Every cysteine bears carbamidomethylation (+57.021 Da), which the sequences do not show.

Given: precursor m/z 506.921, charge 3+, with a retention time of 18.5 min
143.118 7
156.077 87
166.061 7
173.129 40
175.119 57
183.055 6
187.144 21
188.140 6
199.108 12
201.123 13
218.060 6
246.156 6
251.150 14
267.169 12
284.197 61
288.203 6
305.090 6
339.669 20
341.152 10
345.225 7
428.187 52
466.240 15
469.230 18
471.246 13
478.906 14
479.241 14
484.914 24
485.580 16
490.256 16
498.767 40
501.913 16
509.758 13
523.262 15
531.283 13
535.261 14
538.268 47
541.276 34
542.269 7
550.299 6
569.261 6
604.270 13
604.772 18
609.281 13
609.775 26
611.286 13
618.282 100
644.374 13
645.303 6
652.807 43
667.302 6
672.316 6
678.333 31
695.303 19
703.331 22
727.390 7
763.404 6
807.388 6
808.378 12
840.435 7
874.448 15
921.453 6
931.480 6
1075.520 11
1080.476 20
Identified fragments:
- y1 +H, 156.077
- y3 +GQ, 341.152
- y4 +S, 428.187
- y5 +I, 541.276
- y6 +H, 678.333
- y6^2+, 339.669
- y8 +PV, 874.448
- y9 +G, 931.480
- y9^2+, 466.240
- y10^2+ +S, 509.758
- y11 +G, 1075.520
- y11^2+, 538.268
- y12^2+ +C, 618.282
- b2 +[+42.0106]-LK, 284.197
- b6, 645.303
- y5-18, 523.262
- y12-18^2+, 609.281
- y12-17^2+, 609.775
- b2-17, 267.169
- IS-28 internal, 173.129
- IS internal, 201.123
- CG internal, 218.060
- HI internal, 251.150
- CGS internal, 305.090
Ranking:
#1 [+42.0106]-LKCGSGPVHISGQH [likely, 75%]
#2 LK[+42.0106]CGSGPVHISGQH [long shot, 25%]
Source protein: Nucleophosmin (NPM1, P06748)
Residues: 102-115

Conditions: Biological source: Homo sapiens. Precursor fragmentation: HCD.